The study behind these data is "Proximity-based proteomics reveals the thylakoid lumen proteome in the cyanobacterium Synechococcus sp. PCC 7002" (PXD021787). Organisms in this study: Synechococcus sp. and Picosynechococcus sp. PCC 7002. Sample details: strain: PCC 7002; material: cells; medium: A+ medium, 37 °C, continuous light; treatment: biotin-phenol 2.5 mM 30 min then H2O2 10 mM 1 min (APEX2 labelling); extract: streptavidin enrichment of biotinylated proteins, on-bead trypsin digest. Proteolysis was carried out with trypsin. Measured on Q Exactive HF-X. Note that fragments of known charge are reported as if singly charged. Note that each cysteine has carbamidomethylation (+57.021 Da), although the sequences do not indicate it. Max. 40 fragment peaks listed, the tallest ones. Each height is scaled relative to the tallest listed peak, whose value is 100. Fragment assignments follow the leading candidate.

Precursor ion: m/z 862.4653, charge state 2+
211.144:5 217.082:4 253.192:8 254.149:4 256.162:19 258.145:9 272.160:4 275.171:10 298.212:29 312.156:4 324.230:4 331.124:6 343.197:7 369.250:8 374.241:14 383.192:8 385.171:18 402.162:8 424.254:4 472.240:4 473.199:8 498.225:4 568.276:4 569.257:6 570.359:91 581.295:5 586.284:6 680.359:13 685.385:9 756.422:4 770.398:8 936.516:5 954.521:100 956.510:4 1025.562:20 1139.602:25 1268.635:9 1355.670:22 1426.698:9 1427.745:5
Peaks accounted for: 275.171 y2; 374.241 y3; 570.359 y5; 685.385 y6; 756.422 y7; 954.521 y9; 1025.562 y10; 1139.602 y11; 1268.635 y12; 1355.670 y13; 1426.698 y14; 298.212 b3; 369.250 b4; 770.398 b8; 258.145 y2-NH3; 936.516 y9-H2O; 217.082 internal-SE; 254.149 internal-IAS-H2O; 256.162 internal-AIA; 272.160 internal-IAS; 312.156 internal-DPV; 331.124 internal-SEN; 343.197 internal-AIAS; 383.192 internal-ADPV; 385.171 internal-PTAD; 402.162 internal-ASEN; 424.254 internal-PVVQ; 581.295 internal-PTADPV
Possible identities: {"LAIASENAPTADPVVQK": "99%"}
Theoretical neutral mass: 1722.9152 Da
Precursor mass error: +0.5 ppm
Protein match: Protein translocase subunit SecA (secA, B1XL02)
Order not shown by the fragments: L1-I3, P9-T10, P13-V14, Q16-K17